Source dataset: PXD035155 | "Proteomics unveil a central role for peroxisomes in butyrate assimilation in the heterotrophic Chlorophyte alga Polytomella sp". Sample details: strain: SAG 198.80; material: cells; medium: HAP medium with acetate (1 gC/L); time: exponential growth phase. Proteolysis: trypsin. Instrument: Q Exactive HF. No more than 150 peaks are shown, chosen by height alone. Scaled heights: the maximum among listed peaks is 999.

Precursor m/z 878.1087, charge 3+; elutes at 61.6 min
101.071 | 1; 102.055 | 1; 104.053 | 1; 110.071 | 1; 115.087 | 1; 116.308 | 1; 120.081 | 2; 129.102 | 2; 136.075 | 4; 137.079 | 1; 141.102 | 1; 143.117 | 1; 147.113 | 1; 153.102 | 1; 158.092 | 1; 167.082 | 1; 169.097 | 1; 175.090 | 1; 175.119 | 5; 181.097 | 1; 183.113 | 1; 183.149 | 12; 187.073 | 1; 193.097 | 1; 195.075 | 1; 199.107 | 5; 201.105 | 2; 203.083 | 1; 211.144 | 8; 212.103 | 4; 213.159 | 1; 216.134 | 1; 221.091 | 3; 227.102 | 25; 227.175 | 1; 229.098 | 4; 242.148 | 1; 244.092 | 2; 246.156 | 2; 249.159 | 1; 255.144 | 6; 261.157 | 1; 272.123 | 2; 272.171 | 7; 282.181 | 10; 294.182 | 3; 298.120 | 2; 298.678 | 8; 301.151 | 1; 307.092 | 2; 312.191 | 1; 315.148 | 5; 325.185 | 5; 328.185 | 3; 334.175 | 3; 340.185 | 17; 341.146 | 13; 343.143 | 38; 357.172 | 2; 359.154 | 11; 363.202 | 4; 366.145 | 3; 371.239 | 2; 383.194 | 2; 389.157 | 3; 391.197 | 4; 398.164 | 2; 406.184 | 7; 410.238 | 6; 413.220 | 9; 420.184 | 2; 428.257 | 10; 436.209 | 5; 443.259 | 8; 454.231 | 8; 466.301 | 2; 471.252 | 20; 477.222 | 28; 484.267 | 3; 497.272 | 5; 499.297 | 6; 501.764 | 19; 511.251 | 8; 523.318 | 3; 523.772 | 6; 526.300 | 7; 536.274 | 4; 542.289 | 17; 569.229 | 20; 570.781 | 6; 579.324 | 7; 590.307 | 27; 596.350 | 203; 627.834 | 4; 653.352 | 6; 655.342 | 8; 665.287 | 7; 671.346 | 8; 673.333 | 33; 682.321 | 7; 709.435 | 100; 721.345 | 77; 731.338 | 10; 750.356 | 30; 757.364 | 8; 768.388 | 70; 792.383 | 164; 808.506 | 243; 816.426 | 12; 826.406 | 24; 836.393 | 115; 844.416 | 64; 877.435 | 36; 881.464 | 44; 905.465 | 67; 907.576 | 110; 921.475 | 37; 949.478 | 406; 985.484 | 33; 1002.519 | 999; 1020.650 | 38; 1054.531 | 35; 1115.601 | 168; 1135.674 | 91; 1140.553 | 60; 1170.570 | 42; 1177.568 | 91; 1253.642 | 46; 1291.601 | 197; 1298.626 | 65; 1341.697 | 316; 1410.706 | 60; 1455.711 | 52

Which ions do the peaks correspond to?
175.119 [y1], 246.156 [y2], 406.184 [y3], 477.222 [y4], 590.307 [y5], 721.345 [y6], 792.383 [y7], 905.465 [y8], 1002.519 [y9], 501.764 [y9++], 1115.601 [y10], 1341.697 [y12], 671.346 [y12++], 301.151 [b3], 471.252 [b5], 542.289 [b6], 673.333 [b7], 836.393 [b8], 949.478 [b9], 523.772 [b10++], 1177.568 [b11], 1291.601 [b12], 158.092 [y1-NH3], 389.157 [y3-NH3], 985.484 [y9-NH3], 169.097 [b2-NH3], 454.231 [b5-NH3], 750.356 [b14-H2O++], 443.259 [a5], 175.090 [internal-AM-CO], 183.149 [internal-LP-CO], 199.107 [internal-PE-CO], 201.105 [internal-PM-CO], 203.083 [internal-AM], 211.144 [internal-LP], 212.103 [internal-NP], 227.102 [internal-PE], 229.098 [internal-PM], 242.148 [internal-AVA], 244.092 [internal-GDA], 282.181 [internal-PIA], 340.185 [internal-PEL], 341.146 [internal-NPE], 343.143 [internal-PMN], 357.172 [internal-DAVA], 366.145 [internal-AMY], 413.220 [internal-PIAM], 526.300 [internal-PIAML], 682.321 [internal-PMNPEL], 102.055 [immonium E], 104.053 [immonium M], 136.075 [immonium Y], 137.079 [immonium Y isotope]

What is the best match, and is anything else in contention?
KGDAVAMYLPMNPELPIAMLAC(cam)AR (prob. 99%)